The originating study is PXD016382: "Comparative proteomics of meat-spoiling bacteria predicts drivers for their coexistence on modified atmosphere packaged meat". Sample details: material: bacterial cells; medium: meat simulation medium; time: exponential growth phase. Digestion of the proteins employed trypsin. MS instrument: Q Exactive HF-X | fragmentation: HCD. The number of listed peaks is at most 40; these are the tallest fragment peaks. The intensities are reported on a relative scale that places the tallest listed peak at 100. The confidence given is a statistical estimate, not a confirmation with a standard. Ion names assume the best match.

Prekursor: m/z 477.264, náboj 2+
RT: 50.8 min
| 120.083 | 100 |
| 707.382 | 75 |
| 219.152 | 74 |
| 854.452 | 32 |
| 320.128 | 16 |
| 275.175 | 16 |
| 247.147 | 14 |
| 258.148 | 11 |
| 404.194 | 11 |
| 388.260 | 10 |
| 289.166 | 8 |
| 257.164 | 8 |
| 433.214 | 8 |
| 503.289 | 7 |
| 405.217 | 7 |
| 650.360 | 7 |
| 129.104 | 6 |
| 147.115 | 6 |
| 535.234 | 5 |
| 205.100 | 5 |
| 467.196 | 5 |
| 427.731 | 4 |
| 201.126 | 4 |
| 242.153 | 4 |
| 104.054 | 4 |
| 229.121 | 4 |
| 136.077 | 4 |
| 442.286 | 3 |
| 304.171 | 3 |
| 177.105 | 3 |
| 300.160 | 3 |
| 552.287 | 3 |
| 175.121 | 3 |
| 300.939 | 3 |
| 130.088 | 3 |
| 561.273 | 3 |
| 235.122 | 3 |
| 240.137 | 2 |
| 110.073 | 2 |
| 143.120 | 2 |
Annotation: 147.115: y(1) +K, 275.175: y(2) +Q, 388.260: y(3) +I, 503.289: y(4) +D, 650.360: y(5) +F, 707.382: y(6) +G, 854.452: y(7) +F, 427.731: y(7)²⁺, 247.147: b(2) +VF, 304.171: b(3) +G, 129.104: y(1)-H2O, 130.088: y(1)-NH3, 257.164: y(2)-H2O, 258.148: y(2)-NH3, 219.152: a(2), 177.105: int(FG-CO), 201.126: int(DI-CO), 205.100: int(FG), 229.121: int(DI), 242.153: int(IQ), 320.128: int(GFD), 433.214: int(GFDI), 467.196: int(FGFD), 120.083: imm. F
Putative peptide: VFGFDIQK [firm]
Molecular formula: C46H68N10O12; Monoisotopic mass: 952.5018 Da; Bond coverage: 7 of 7; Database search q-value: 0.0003; Organism: Carnobacterium maltaromaticum; Observed mass: 952.513 Da; Residues whose order the peaks leave open: none